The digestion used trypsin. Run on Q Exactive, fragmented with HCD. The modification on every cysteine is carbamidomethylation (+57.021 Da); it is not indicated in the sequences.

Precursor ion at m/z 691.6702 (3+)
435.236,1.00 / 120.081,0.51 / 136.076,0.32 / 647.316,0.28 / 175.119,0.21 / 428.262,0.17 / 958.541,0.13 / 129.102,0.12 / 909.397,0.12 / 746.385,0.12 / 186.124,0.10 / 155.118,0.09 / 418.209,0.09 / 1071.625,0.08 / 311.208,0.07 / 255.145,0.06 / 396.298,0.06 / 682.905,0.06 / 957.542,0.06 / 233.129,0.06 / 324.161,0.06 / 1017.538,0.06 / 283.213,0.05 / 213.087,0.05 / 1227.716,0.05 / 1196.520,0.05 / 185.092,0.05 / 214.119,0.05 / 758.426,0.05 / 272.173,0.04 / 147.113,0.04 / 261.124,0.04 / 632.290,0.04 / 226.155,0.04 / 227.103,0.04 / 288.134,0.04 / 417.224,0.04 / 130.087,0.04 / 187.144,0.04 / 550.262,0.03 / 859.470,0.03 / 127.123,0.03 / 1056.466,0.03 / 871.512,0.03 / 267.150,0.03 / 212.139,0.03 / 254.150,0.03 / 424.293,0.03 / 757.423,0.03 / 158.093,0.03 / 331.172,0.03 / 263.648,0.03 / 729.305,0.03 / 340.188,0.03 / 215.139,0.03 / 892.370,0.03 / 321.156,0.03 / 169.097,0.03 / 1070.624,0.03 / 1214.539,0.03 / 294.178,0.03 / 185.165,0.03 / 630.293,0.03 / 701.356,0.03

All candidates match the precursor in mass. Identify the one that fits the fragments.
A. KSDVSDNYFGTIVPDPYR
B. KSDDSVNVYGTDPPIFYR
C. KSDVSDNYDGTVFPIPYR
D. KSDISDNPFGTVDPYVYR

Choose A, KSDVSDNYFGTIVPDPYR. Series b and y, matched ions: 12 for A, 2 for B, 4 for C and 1 for D.

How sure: firm
Peak labels:
- 175.119: y1
- 435.236: y3
- 550.262: y4
- 647.316: y5
- 324.161: y5++
- 746.385: y6
- 859.470: y7
- 1017.538: y9
- 632.290: b6
- 909.397: b8
- 1056.466: b9
- 1214.539: b11
- 158.093: y1-NH3
- 321.156: y2-NH3
- 417.224: y3-H2O
- 418.209: y3-NH3
- 630.293: y5-NH3
- 729.305: b7-NH3
- 892.370: b8-NH3
- 1196.520: b11-H2O
- 185.092: int. PD-CO
- 187.144: int. TI-CO
- 213.087: int. PD
- 215.139: int. TI
- 233.129: int. PY-CO
- 261.124: int. PY
- 120.081: imm F
- 136.076: imm Y